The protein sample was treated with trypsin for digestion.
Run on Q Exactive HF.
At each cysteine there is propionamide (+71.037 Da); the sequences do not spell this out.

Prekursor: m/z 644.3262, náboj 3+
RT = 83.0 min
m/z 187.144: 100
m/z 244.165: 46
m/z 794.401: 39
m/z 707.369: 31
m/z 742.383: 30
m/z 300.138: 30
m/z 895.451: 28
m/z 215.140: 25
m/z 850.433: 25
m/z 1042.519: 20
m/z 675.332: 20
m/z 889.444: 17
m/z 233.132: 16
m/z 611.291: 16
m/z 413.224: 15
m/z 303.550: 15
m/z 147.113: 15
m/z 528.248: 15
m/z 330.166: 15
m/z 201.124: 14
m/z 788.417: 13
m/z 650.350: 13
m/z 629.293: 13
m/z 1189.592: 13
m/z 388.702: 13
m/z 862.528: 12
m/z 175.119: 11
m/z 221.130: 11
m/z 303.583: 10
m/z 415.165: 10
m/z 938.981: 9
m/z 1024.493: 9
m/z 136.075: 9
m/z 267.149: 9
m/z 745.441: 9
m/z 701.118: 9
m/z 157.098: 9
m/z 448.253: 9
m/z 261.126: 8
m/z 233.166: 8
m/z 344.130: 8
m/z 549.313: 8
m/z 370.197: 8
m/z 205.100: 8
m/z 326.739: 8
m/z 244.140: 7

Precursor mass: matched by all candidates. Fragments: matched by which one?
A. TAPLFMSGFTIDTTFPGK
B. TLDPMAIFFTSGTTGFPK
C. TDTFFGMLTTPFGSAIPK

B: TLDPMAIFFTSGTTGFPK. Matched ions (b and y): 4 for A, 15 for B and 2 for C.

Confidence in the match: very strong
Fragment matches: 187.144 is a2; 244.165 is y2; 794.401 is y8; 707.369 is y7; 742.383 is b7; 300.138 is int. PMA; 895.451 is y9; 215.140 is b2; 1042.519 is y10; 889.444 is b8; 611.291 is b6-18; 413.224 is int. PMAI; 147.113 is y1; 330.166 is b3; 650.350 is y6; 629.293 is b6; 1189.592 is y11; 388.702 is y8-18(2+); 415.165 is int. DPMA; 1024.493 is y10-18; 448.253 is y4; 344.130 is int. DPM; 549.313 is y5